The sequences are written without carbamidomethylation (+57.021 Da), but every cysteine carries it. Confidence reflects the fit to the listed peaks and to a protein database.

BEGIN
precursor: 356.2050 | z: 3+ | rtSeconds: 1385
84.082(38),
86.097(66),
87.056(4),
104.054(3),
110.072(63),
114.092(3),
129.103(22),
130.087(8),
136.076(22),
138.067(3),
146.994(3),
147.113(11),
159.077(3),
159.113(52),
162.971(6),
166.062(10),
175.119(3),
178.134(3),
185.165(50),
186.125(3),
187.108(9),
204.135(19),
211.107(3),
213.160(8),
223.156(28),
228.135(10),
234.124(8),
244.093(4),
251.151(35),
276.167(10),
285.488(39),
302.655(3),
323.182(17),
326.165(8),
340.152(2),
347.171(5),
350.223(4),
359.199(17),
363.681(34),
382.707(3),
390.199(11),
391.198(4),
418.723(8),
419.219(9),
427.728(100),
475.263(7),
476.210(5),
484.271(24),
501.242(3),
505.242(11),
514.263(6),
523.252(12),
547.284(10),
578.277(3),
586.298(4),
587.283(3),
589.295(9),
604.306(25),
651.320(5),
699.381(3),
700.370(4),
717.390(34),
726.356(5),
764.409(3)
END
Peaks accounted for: 147.113 y1 +K; 204.135 y2 +G; 475.263 y4 +RD; 604.306 y5 +Q[Deamidated]; 302.655 y5++; 717.390 y6 +I; 359.199 y6++; 427.728 y7++ +H; 285.488 y7+++; 484.271 y8++ +L; 323.182 y8+++; 213.160 b2 +VL; 350.223 b3 +H; 129.103 y1-H2O; 130.087 y1-NH3; 186.125 y2-H2O; 187.108 y2-NH3; 586.298 y5-H2O; 587.283 y5-NH3; 699.381 y6-H2O; 700.370 y6-NH3; 418.723 y7-H2O++; 419.219 y7-NH3++; 185.165 a2; 223.156 internal LH-CO; 251.151 internal LH; 514.263 internal IQ[Deamidated]RD; 84.082 immonium K-NH3; 86.097 immonium L/I; 110.072 immonium H
Suggested sequence: VLHIQ[Deamidated]RDGK - 0.99
Mods: deamidation on Q5 | Formula: C46H79N15O14 | Theoretical neutral mass: 1065.5931 Da | Mass error: +0.1 ppm | Cleavages seen: 7 of 8 | Observed mass: 1065.593 Da | Order not shown by the fragments: R6-D7

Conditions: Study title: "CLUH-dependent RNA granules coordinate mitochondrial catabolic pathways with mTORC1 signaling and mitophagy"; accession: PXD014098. Sample organism: Mus musculus. The study asks how the mRNA-binding protein CLUH organises mitochondrial metabolism in liver cells in response to nutrients. Label-free proteomics compared primary hepatocytes from liver-specific Cluh knockout mice and wild-type littermates, under basal glucose-rich medium and after 2 h of HBSS starvation. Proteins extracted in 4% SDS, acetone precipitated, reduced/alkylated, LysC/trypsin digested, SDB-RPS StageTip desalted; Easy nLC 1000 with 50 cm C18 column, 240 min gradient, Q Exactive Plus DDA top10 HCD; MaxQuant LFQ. Sample details: material: primary hepatocytes; genotype: liver-specific Cluh knockout. Peptides were produced with trypsin as the protease. Fragment ions were generated by HCD.